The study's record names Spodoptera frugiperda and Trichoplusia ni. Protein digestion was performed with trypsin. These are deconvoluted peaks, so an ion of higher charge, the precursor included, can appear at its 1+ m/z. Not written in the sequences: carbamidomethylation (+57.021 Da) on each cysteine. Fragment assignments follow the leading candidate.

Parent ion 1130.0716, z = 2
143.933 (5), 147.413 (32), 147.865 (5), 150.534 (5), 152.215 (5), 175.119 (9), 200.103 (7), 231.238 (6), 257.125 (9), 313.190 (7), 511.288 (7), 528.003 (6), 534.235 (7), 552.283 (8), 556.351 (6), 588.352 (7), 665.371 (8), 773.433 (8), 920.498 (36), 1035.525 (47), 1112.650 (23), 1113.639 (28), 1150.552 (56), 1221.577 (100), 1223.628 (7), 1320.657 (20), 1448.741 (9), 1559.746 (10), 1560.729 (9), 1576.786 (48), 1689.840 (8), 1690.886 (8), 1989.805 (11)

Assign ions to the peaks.
* 175.12 = y1
* 200.10 = int(AQ)
* 257.13 = int(QQ)
* 313.19 = int(LAQ)
* 552.28 = b5-18
* 588.35 = y5
* 665.37 = b6-18
* 773.43 = y7
* 920.50 = y8
* 1035.53 = y9
* 1150.55 = y10
* 1221.58 = y11
* 1320.66 = y12
* 1448.74 = y13
* 1559.75 = y14-17
* 1576.79 = y14
* 1689.84 = y15

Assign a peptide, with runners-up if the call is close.
ELAQQIQQVAN[Deamidated]DFGQSVQVR 99%

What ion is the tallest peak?
m/z 1221.577: y11, the last 11 residues (ANDFGQSVQVR), charge 1+.

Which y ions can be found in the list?
y1, y5, y7, y8, y9, y10, y11, y12, y13, y14 and y15.

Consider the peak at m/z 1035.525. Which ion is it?
The peak at m/z 1035.525 is assigned to y9, which represents the last 9 residues (DFGQSVQVR), charge 1+.